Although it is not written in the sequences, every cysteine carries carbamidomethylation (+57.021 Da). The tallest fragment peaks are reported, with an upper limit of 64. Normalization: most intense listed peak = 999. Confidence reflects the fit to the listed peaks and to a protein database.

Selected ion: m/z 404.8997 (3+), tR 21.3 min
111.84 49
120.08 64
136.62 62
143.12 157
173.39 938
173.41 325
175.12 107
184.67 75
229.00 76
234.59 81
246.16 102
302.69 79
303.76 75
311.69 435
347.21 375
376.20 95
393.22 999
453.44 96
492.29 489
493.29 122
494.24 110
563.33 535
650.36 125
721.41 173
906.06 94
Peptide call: VKHDGIAVFAR
How sure: near certain
Modifications: none
Calculated monoisotopic mass: 1211.6775 Da
Error: -0.2 ppm
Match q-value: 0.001
Protein's organism: Ferrimicrobium acidiphilum
Observed mass: 1211.677 Da
Fragment annotation:
120.08: imm F
175.12: y1
246.16: y2
376.20: y3-17
393.22: y3
492.29: y4
563.33: y5
650.36: b6
721.41: b7

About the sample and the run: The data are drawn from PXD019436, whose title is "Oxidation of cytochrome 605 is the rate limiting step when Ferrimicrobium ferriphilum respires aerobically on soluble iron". Sample: Ferrimicrobium acidiphilum DSM 19497. Conditions of this sample: run type: fraction series; strain: DSM 19497; material: cells; fraction: basic reverse phase fraction 10. Digestion enzyme: trypsin. How were the spectra acquired? On Orbitrap Fusion, using HCD.